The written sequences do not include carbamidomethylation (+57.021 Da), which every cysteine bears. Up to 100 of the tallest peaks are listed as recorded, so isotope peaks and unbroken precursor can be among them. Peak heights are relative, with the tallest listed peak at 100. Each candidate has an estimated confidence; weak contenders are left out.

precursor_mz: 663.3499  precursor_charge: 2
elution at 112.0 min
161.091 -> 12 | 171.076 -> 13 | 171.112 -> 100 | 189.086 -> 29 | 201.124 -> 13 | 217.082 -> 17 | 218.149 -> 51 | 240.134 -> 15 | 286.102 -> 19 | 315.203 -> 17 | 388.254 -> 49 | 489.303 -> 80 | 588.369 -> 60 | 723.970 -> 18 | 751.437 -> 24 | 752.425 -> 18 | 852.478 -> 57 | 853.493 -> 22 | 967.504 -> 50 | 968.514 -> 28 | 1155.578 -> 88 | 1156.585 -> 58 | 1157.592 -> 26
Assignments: 218.15 [y2], 388.25 [y4], 489.30 [y5], 588.37 [y6], 751.44 [y7], 852.48 [y8], 967.50 [y9], 1155.58 [y11], 171.11 [b2], 201.12 [y2-NH3], 240.13 [b3-H2O], 161.09 [int ST-CO], 171.08 [int ST-H2O], 189.09 [int ST], 217.08 [int TD], 968.51 [y9 isotope], 1156.59 [y11 isotope], 1157.59 [y11 2nd isotope]
Peptide call: GISTDTYVTGLAK [99%]
Modified residues: none | Explained intensity: 89% | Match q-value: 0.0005

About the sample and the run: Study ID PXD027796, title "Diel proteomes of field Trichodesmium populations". Sample conditions: organism: Trichodesmium; material: colonies of mixed morphology; setting: open ocean surface, subtropical Atlantic; extract: SDS protein extract, tryptic digest. Cleavage enzyme: trypsin. For these measurements the instrument was Q Exactive HF.